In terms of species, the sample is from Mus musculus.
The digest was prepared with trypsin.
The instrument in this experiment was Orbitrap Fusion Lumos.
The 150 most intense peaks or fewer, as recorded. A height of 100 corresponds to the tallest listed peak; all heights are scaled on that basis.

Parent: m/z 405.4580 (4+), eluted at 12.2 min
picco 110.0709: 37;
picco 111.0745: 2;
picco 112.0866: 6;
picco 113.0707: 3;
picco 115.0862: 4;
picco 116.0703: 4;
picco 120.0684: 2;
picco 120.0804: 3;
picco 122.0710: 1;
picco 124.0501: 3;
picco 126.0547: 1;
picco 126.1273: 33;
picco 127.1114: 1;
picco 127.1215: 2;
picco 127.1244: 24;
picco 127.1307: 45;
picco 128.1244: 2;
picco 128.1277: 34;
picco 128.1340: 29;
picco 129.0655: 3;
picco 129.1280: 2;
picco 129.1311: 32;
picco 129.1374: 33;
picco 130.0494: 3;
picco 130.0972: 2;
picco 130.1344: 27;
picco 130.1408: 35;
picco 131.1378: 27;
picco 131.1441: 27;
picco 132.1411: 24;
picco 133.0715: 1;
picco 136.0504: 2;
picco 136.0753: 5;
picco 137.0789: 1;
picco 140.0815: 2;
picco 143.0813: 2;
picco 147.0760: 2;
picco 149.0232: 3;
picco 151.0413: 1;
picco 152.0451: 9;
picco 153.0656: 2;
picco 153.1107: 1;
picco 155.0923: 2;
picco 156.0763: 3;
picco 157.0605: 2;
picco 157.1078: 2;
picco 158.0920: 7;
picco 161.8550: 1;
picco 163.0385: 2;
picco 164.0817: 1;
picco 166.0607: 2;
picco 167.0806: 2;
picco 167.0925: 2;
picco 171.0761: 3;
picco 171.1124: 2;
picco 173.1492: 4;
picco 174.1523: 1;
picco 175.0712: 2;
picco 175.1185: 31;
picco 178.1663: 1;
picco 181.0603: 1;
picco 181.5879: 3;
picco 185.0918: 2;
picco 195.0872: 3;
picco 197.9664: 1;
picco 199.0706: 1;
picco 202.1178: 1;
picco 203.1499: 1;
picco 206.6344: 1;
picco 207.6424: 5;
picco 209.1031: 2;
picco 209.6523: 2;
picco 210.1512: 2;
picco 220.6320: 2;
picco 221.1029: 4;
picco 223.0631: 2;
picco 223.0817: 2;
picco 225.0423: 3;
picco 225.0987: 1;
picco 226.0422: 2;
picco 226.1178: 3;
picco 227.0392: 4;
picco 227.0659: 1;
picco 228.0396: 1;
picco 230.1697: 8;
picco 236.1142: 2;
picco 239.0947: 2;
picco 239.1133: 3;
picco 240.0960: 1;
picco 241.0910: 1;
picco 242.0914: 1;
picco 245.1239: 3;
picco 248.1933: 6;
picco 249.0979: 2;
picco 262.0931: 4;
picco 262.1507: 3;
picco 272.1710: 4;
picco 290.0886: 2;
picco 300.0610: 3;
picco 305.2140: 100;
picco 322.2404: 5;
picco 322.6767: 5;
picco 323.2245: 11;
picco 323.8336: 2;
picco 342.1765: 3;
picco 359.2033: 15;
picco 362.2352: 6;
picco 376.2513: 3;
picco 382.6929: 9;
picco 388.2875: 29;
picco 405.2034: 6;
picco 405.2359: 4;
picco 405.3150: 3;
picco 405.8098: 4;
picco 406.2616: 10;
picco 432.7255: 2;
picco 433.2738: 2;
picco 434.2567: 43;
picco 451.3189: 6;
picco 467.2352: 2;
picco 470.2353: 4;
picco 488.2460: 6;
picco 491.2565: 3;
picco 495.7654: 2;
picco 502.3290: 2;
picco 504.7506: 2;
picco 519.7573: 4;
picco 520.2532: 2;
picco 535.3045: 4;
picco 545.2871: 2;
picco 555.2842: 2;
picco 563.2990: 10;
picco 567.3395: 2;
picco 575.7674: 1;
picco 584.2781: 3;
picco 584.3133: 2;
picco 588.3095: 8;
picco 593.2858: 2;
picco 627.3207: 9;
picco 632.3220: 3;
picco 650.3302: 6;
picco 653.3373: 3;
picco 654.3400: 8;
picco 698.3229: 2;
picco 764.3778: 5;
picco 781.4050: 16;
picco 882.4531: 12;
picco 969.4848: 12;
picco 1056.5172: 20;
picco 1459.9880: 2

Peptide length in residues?
11 amino acid residues.

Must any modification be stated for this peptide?
Yes, the peptide bears a TMTpro tag on the N-terminus.

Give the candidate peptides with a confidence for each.
(tmtpro)-EESSTHREPSR, probability 0.99

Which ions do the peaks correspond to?
y1 175.1185, y2 262.1507, y3 359.2033, y4 488.2460, y5^2 322.6767, y6 781.4050, y7 882.4531, y8 969.4848, y8^3 323.8336, y9 1056.5172, y10^2 593.2858, b1 434.2567, b2 563.2990, b3 650.3302, y1-H2O 157.1078, y1-NH3 158.0920, y2-NH3 245.1239, y3-NH3 342.1765, y4-H2O 470.2353, y4-NH3^2 236.1142, y5-NH3 627.3207, y6-NH3 764.3778, y6-NH3^2 382.6929, y7-H2O^2 432.7255, y9-H2O^2 519.7573, y10-H2O^2 584.2781, b2-H2O 545.2871, b3-H2O 632.3220, a2 535.3045, int SS-CO 147.0760, int SS-H2O 157.0605, int PS-H2O 167.0806, int SS 175.0712, int PS 185.0918, int TH-H2O 221.1029, int TH 239.1133, H immonium 110.0709, R-NH3 immonium 112.0866, tag ion 305.2140, reporter ion 126.1273, reporter ion 127.1215, reporter ion 127.1244, reporter ion 127.1307, reporter ion 128.1244, reporter ion 128.1277, reporter ion 128.1340, reporter ion 129.1280, reporter ion 129.1311, reporter ion 129.1374, reporter ion 130.1344, reporter ion 130.1408, reporter ion 131.1378, reporter ion 131.1441, reporter ion 132.1411, H immonium+i 111.0745

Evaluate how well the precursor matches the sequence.
Calculated m/z 405.4581 implies an error of -0.2 ppm.

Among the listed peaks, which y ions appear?
y1, y2, y3, y4, y5, y6, y7, y8, y9 and y10.